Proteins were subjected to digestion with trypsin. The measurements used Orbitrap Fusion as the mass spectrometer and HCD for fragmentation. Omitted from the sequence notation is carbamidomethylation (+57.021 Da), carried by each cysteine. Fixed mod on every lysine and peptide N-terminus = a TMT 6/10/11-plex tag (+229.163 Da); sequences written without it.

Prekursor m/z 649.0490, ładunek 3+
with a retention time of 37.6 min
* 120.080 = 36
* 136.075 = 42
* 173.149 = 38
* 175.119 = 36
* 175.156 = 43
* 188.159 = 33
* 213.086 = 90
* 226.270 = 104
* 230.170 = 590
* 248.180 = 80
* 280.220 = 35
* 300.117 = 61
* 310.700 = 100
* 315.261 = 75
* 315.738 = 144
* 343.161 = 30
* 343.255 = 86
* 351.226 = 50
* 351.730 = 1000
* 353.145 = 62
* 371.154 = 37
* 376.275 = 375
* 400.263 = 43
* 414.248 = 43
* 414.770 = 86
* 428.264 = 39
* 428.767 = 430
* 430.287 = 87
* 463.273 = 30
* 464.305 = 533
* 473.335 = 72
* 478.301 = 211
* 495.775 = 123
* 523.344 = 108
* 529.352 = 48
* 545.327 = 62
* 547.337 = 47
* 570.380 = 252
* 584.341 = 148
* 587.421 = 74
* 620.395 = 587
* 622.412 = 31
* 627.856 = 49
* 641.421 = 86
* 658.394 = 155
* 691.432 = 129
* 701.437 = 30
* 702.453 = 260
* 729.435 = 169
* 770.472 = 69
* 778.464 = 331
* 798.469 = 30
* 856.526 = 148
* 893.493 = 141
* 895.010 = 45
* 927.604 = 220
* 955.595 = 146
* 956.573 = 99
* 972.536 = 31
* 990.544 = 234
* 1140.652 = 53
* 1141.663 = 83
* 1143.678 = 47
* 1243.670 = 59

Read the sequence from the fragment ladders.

The precursor has m/z 649.0490 and charge 3+, which gives a neutral mass of 1944.125 Da.

y series read C-terminus first; origin at water plus a proton (19.018):
y1 376.275: +357.257 = K(+229.16)
y2 523.344: +147.069 = F
y3 620.395: +97.051 = P
y4 691.432: +71.037 = A
y5 778.464: +87.032 = S
y6 893.493: +115.029 = a gap consistent with D
y7 990.544: +97.051 = P
From the end of the y ladder to the whole peptide (MH+): 954.59 = an unread stretch

b-ion series, N-terminus onward, starting at 1.007 (a proton):
b1 587.421: +586.414 = K(+229.16) with the terminal +229.16
b2 702.453: +115.032 = D
b4 856.526: +154.073 = a gap consistent with G + P
b5 955.595: +99.069 = V

The steps fix KD{154.073}VP{115.029}SAPFK, where a mass stands for residues that they leave open.

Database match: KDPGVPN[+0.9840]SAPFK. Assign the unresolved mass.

Gap 154.073 -> PG (154.074)
Gap 115.029 -> N[+0.9840] (115.027)
The whole peptide comes to 1944.129 Da, against 1944.125 measured.

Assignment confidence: 99%
Fragment annotation: {"y1": 376.275, "y2": 523.344, "y3": 620.395, "y3²⁺": 310.700, "y4": 691.432, "y5": 778.464, "y6": 893.493, "y7": 990.544, "y7²⁺": 495.775, "b1": 587.421, "b2": 702.453, "b2²⁺": 351.730, "b4": 856.526, "b4²⁺": 428.767, "b5": 955.595, "b5²⁺": 478.301, "b7²⁺": 584.341, "b8²⁺": 627.856, "y7-H2O": 972.536, "a5": 927.604, "DP internal": 213.086, "PN[+0.9840]S internal": 300.117, "PN[+0.9840]SA internal": 371.154, "immonium F": 120.080, "whole tag": 230.170}